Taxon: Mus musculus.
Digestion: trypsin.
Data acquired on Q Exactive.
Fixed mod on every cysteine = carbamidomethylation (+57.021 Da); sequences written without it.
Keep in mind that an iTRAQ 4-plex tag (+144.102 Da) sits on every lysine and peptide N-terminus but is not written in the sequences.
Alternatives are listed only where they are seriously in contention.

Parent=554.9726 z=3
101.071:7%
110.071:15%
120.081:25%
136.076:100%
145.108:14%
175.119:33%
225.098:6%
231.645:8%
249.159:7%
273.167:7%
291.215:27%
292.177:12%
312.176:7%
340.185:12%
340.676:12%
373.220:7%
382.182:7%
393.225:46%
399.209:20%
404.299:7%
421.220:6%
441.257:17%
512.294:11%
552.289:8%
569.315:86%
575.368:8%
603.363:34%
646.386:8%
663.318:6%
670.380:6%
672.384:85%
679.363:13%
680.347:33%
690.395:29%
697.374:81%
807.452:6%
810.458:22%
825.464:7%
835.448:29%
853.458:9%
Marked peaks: 136.076 imm. Y; 569.315 y5; 672.384 b5-H2O; 697.374 y6; 393.225 b2; 603.363 b4; 175.119 y1; 680.347 y6-NH3; 690.395 b5; 835.448 b6-H2O; 120.081 imm. F; 810.458 y7; 399.209 y3; 110.071 imm. H; 145.108 cleaved tag; 679.363 y6-H2O; 340.185 y6-H2O(2+); 340.676 y6-NH3(2+); 292.177 b1; 512.294 y4; 853.458 b6; 552.289 y5-NH3; 575.368 a4; 825.464 a6; 101.071 imm. Q; 312.176 y2; 382.182 y3-NH3; 225.098 int. SH
Call: FTPLSYIQGLSHR (prob. 99%)
Mods: only the fixed ones; Chemical formula: C74[13C]3H119N20[15N]O20; Monoisotopic mass: 1661.9011 Da; Intensity explained: 87%; Source protein: Calcium load-activated calcium channel (Tmco1, Q921L3); Residues: 119-131; Protein's organism: Mus musculus; Measured neutral mass: 1661.896 Da; Order not shown by the fragments: P3-L4